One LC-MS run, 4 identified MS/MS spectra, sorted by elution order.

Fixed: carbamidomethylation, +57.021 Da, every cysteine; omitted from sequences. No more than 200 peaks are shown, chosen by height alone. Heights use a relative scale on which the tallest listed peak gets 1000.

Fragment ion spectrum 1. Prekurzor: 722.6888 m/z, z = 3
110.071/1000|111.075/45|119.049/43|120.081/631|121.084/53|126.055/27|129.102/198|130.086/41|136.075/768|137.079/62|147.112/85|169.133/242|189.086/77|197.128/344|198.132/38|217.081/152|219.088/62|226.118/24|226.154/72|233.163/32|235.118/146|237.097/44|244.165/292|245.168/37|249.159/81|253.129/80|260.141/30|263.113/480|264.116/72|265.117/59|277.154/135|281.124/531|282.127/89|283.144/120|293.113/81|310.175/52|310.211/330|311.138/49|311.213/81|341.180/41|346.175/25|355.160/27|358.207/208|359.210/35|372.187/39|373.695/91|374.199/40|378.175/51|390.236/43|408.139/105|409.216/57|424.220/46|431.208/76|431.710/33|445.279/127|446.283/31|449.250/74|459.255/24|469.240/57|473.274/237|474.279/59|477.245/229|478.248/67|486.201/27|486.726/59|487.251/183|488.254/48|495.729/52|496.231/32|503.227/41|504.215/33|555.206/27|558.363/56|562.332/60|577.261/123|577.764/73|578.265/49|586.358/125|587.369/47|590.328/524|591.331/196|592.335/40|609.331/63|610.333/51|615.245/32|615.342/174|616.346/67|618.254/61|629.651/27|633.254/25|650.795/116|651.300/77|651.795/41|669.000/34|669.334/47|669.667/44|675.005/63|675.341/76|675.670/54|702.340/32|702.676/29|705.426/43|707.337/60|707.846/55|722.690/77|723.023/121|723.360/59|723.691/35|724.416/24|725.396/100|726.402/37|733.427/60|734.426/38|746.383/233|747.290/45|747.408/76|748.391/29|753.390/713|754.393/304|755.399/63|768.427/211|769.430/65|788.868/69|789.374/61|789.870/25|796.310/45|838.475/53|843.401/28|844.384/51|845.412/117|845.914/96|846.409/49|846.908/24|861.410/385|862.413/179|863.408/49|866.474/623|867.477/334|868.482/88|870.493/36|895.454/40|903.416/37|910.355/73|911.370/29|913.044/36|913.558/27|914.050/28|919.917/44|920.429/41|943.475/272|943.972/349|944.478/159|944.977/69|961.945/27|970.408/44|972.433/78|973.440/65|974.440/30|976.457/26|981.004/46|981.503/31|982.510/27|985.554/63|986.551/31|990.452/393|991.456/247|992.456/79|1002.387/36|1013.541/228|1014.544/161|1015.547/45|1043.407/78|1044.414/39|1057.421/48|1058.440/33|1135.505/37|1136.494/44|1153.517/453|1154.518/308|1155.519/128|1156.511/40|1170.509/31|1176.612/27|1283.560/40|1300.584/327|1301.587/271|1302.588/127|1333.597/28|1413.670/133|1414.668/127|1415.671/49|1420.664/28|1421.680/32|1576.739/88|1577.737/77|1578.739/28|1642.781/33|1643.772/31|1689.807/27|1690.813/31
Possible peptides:
- [+42.0106]-THPVLYLFYEDMKENPK, 0.99
Formula: C101H148N22O29S
What each peak is: imm(H) = 110.071; imm(H) isotope = 111.075; imm(F) = 120.081; imm(F) isotope = 121.084; y1-H2O = 129.102; y1-NH3 = 130.086; imm(Y) = 136.075; imm(Y) isotope = 137.079; y1 = 147.112; int PV-CO = 169.133; int PV = 197.128; int PV isotope = 198.132; y2-H2O = 226.154; int HP = 235.118; y2 = 244.165; y2 isotope = 245.168; int LY-CO = 249.159; a2 = 253.129; int MK = 260.141; b2-H2O = 263.113; b2-H2O isotope = 264.116; int YE-CO = 265.117; int LY = 277.154; b2 = 281.124; b2 isotope = 282.127; int FY-CO = 283.144; int YE = 293.113; int PVL = 310.211; int FY = 311.138; int PVL isotope = 311.213; y3-NH3 = 341.180; y3 = 358.207; y3 isotope = 359.210; int KEN = 372.187; y6++ = 373.695; y6++ isotope = 374.199; b3 = 378.175; int LYL = 390.236; int YED = 408.139; int YLF = 424.220; y7++ = 431.208; y7++ isotope = 431.710; a4 = 449.250; y4-H2O = 469.240; int PVLY = 473.274; int PVLY isotope = 474.279; b4 = 477.245; b4 isotope = 478.248; y8-H2O++ = 486.726; y4 = 487.251; y4 isotope = 488.254; y8++ = 495.729; y8++ isotope = 496.231; int MKEN = 503.227; int FYED = 555.206; a5 = 562.332; y9++ = 577.261; y9++ isotope = 577.764; y9++ 2nd isotope = 578.265; int PVLYL = 586.358; b5 = 590.328; b5 isotope = 591.331; b5 2nd isotope = 592.335; y5 = 615.342; y5 isotope = 616.346; y10++ = 650.795; y10++ isotope = 651.300; y16+++ = 675.005; y16+++ isotope = 675.341; y16+++ 2nd isotope = 675.670; y11++ = 707.337; y11++ isotope = 707.846; precursor+++ = 722.690; precursor+++ isotope = 723.023; precursor+++ 2nd isotope = 723.360; precursor+++ 3rd isotope = 723.691; a6 = 725.396; a6 isotope = 726.402; int PVLYLF = 733.427; int PVLYLF isotope = 734.426; y6 = 746.383; b6 = 753.390; b6 isotope = 754.393; b6 2nd isotope = 755.399; y12++ = 788.868; y12++ isotope = 789.374; y12++ 2nd isotope = 789.870; a7 = 838.475; y7-H2O = 843.401; y7-NH3 = 844.384; y13++ = 845.412; y13++ isotope = 845.914; y13++ 2nd isotope = 846.409; y13++ 3rd isotope = 846.908; y7 = 861.410; y7 isotope = 862.413; y7 2nd isotope = 863.408; b7 = 866.474; b7 isotope = 867.477; b7 2nd isotope = 868.482; y15++ = 943.475; y15++ isotope = 943.972; y15++ 2nd isotope = 944.478; y15++ 3rd isotope = 944.977; b15++ = 961.945; y8-H2O = 972.433; y8-H2O isotope = 973.440; y8-H2O 2nd isotope = 974.440; y8 = 990.452; y8 isotope = 991.456; y8 2nd isotope = 992.456; b8 = 1013.541; b8 isotope = 1014.544; b8 2nd isotope = 1015.547; y9-H2O = 1135.505; y9-NH3 = 1136.494; y9 = 1153.517; y9 isotope = 1154.518; y9 2nd isotope = 1155.519; b9 = 1176.612; y10-NH3 = 1283.560; y10 = 1300.584; y10 isotope = 1301.587; y10 2nd isotope = 1302.588; y11 = 1413.670; y11 isotope = 1414.668; y11 2nd isotope = 1415.671; b11 = 1420.664; y12 = 1576.739; y12 isotope = 1577.737; y12 2nd isotope = 1578.739; y13 = 1689.807; y13 isotope = 1690.813

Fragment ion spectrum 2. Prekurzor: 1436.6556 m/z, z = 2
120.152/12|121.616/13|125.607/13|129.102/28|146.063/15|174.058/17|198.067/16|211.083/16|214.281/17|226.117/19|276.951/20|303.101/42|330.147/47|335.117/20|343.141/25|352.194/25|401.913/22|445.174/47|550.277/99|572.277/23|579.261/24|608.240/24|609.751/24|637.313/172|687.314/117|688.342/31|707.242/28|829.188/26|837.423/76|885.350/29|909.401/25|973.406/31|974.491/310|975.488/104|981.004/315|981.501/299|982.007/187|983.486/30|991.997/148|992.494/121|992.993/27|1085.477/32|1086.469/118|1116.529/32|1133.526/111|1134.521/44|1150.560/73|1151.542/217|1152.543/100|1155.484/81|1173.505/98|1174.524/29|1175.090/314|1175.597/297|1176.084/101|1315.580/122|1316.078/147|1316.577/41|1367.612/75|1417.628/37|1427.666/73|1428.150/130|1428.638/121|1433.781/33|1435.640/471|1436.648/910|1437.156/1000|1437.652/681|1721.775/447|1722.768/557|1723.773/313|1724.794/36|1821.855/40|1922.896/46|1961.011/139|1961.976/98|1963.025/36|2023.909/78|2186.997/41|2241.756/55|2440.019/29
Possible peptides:
- KNPMTNYTTVPQ[+0.9840]EFMDHSISPFMR, 0.90
- KNPMTN[+0.9840]YTTVPQEFMDHSISPFMR, 0.05
The peaks do not settle the modification site.
Formula: C126H190N32O39S3; Protein: Sulfotransferase 1A1 (SULT1A1, P50225)
What each peak is (top candidate): b2-NH3 = 226.117; int PMT = 330.147; int NPM = 343.141; y4 = 550.277; b5 = 572.277; y5 = 637.313; y7 = 837.423; y8 = 974.491; y8 isotope = 975.488; y18-NH3++ = 1085.477; b10-NH3 = 1133.526; b10-NH3 isotope = 1134.521; b10 = 1150.560; y22++ = 1315.580; y22++ isotope = 1316.078; y22++ 2nd isotope = 1316.577; y11 = 1367.612; precursor-H2O++ = 1427.666; precursor-NH3++ = 1428.150; y14 = 1722.768; y14 isotope = 1723.773; y15 = 1821.855; y16 = 1922.896; y17 = 2023.909; y18 = 2186.997

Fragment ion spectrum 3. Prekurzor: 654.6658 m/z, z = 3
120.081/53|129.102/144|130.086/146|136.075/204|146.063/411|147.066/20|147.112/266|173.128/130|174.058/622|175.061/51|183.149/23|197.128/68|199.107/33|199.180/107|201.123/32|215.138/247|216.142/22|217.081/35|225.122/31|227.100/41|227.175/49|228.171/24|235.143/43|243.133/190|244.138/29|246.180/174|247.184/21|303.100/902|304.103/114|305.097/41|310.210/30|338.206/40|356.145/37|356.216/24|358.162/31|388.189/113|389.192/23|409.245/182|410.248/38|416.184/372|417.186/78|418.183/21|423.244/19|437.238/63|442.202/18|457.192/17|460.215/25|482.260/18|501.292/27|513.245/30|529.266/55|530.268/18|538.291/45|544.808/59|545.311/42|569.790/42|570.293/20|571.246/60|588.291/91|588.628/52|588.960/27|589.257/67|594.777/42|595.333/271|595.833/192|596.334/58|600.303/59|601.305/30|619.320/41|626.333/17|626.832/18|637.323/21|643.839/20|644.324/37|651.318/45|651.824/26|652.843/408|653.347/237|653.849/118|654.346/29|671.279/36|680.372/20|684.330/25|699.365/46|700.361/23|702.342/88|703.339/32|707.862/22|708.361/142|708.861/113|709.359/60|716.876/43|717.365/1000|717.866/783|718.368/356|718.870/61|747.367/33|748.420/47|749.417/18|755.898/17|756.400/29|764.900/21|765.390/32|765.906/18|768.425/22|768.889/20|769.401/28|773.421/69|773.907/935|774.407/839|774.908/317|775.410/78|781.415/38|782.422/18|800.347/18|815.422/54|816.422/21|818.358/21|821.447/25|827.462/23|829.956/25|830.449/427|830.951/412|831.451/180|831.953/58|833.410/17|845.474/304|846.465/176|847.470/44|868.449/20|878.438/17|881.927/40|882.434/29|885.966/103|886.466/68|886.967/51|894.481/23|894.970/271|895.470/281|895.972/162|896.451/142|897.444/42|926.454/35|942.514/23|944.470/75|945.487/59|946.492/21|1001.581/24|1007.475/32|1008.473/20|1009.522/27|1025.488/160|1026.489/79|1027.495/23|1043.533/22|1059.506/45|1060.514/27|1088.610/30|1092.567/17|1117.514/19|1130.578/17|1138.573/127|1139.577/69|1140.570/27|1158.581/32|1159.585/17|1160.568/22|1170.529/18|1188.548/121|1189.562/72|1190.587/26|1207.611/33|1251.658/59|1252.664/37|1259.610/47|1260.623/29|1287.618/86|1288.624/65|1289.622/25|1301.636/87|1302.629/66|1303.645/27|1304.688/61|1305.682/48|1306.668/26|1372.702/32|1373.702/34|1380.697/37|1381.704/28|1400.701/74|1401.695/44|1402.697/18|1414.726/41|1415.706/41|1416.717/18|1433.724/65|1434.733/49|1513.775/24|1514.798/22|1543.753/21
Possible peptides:
- [+43.0058]-MELIQDTSRPPLEYVK, 0.90
Formula: C86H140N22O28S
What each peak is: y1-H2O = 129.102; y1-NH3 = 130.086; imm(Y) = 136.075; y1 = 147.112; y2-H2O = 228.171; y2 = 246.180; y2 isotope = 247.184; int ELI-H2O = 338.206; int ELI = 356.216; y3 = 409.245; y3 isotope = 410.248; y7++ = 423.244; int PPLE = 437.238; int DTSR = 460.215; y8++ = 501.292; y4 = 538.291; y9++ = 544.808; y9++ isotope = 545.311; y10++ = 595.333; y10++ isotope = 595.833; y10++ 2nd isotope = 596.334; int PPLEY = 600.303; int PPLEY isotope = 601.305; y11-H2O++ = 643.839; y11-NH3++ = 644.324; y11++ = 652.843; y11++ isotope = 653.347; y11++ 2nd isotope = 653.849; y11++ 3rd isotope = 654.346; y12-H2O++ = 707.862; y12-NH3++ = 708.361; y12-NH3++ isotope = 708.861; y12-NH3++ 2nd isotope = 709.359; y12++ = 716.876; y6 = 748.420; y6 isotope = 749.417; y13-NH3++ = 764.900; y13++ = 773.421; y14-NH3++ = 821.447; y7-H2O = 827.462; y14++ = 829.956; y7 = 845.474; y15-NH3++ = 885.966; y15-NH3++ isotope = 886.466; y15-NH3++ 2nd isotope = 886.967; y15++ = 894.481; y8 = 1001.581; y9 = 1088.610; b9 = 1117.514; y11 = 1304.688; y11 isotope = 1305.682; y12-H2O = 1414.726; y12-NH3 = 1415.706; y12-NH3 isotope = 1416.717

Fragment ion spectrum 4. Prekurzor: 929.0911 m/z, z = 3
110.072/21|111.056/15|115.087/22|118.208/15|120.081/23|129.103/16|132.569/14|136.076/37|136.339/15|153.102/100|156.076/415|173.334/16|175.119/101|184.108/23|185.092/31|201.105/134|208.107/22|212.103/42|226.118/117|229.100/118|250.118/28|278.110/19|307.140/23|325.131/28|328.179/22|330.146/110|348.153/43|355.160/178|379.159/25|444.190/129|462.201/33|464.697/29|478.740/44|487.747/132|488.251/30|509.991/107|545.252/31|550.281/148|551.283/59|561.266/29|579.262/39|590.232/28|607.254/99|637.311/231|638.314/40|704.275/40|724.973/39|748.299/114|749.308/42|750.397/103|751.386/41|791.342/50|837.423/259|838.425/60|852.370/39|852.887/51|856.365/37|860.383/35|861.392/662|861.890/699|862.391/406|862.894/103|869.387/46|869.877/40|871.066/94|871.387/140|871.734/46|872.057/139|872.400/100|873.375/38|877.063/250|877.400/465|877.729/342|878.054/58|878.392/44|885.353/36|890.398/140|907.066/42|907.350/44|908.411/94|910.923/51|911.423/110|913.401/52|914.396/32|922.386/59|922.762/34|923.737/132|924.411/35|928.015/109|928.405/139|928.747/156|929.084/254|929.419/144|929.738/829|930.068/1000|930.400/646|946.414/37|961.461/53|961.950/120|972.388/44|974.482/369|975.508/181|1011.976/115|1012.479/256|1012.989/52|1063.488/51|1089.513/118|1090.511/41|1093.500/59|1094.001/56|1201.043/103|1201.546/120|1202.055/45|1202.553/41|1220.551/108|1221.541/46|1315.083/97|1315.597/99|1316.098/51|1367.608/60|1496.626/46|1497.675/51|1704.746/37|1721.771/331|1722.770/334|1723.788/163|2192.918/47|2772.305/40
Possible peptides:
- [+42.0106]-NPMTNYTTVPQEFMDHSISPFMR, 0.90
Formula: C122H181N31O38S3; Protein: Sulfotransferase 1A1 (SULT1A1, P50225)
What each peak is: imm(H) = 110.072; imm(F) = 120.081; imm(Y) = 136.076; y1 = 175.119; a2 = 226.118; int PMT = 330.146; int PQE = 355.160; int TNY = 379.159; int PMTN = 444.190; y8-H2O++ = 478.740; y8++ = 487.747; y8++ isotope = 488.251; y9++ = 545.252; y4 = 550.281; y4 isotope = 551.283; int PMTNY = 607.254; y5 = 637.311; y5 isotope = 638.314; int PQEFMD = 748.299; int PQEFMD isotope = 749.308; y6 = 750.397; y7 = 837.423; y7 isotope = 838.425; y14-H2O++ = 852.370; y14-NH3++ = 852.887; y14++ = 861.392; y14++ isotope = 861.890; y14++ 2nd isotope = 862.391; y14++ 3rd isotope = 862.894; y22+++ = 877.063; y22+++ isotope = 877.400; y22+++ 2nd isotope = 877.729; y15++ = 910.923; y15++ isotope = 911.423; precursor+++ = 929.084; precursor+++ isotope = 929.419; y16++ = 961.461; y8 = 974.482; y17++ = 1011.976; y17++ isotope = 1012.479; y17++ 2nd isotope = 1012.989; y9 = 1089.513; y9 isotope = 1090.511; y18++ = 1093.500; y18++ isotope = 1094.001; y20++ = 1201.043; y20++ isotope = 1201.546; y20++ 2nd isotope = 1202.055; y20++ 3rd isotope = 1202.553; y10 = 1220.551; y22++ = 1315.083; y11 = 1367.608; y14-NH3 = 1704.746; y14 = 1721.771; y14 isotope = 1722.770; y14 2nd isotope = 1723.788

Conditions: The sample originates from Homo sapiens. Cleavage enzyme: trypsin. Method used for fragmentation: HCD.